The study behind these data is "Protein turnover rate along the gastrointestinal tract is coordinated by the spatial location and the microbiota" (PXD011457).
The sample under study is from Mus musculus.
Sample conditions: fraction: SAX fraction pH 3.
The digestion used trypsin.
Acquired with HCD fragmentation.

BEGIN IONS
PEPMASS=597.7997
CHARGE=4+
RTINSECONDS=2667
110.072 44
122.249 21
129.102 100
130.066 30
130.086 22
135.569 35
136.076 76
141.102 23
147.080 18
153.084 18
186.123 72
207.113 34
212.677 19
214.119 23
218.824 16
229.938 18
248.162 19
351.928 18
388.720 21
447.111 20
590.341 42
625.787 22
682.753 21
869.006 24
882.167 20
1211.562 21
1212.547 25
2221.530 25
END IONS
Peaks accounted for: 248.162 (y2); 590.341 (y4); 1212.547 (y9); 214.119 (b2); 129.102 (y1-H2O); 130.086 (y1-NH3); 186.123 (a2); 110.072 (H immonium); 136.076 (Y immonium)
Proposed sequence: NVLKEENIVHSYPC[Carbamidomethyl]DWRTK (confidence 0.60)
Precursor neutral mass: 2387.170 Da